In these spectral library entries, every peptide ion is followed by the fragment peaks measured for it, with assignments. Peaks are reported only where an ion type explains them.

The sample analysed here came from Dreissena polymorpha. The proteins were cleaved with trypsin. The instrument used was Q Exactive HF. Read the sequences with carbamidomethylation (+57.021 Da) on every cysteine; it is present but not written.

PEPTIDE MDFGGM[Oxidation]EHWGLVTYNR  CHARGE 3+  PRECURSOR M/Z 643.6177
136.076 43 Imm-Y
159.091 29 Imm-W
175.119 35 y1
185.164 19 internal-LV-28
213.160 11 internal-LV
219.080 29 a2
247.074 42 b2
267.108 5 internal-EH
272.135 12 y2-17
289.160 7 y2
452.223 17 y3
553.270 41 y4
573.295 18 y9(2+)
652.342 28 y5
736.358 16 y13-64(2+)
765.422 18 y6
768.349 11 y13(2+)
809.894 18 y14-64(2+)
822.446 100 y7
841.893 6 y14(2+)
991.503 5 y8-17
1008.525 85 y8
1145.578 21 y9
Estimated probability: 99%

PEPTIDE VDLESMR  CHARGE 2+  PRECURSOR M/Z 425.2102
72.081 100 Imm-V
84.045 2 Imm-E-18
86.097 46 Imm-L/I
104.053 2 Imm-M
112.087 1 Imm-R-17
158.092 6 y1-17
175.119 17 y1
187.108 18 a2
191.084 3 internal-SM-28
201.123 5 internal-DL-28
215.103 17 b2
215.139 3 internal-LE-28
219.080 3 internal-SM
229.117 2 internal-DL
243.133 1 internal-LE
289.133 3 y2-17
306.159 4 y2
330.165 1 internal-LES
376.166 6 y3-17
393.192 22 y3
504.223 5 y4-18
522.235 21 y4
635.317 36 y5
732.330 1 y6-18
750.342 18 y6
Estimated probability: 99%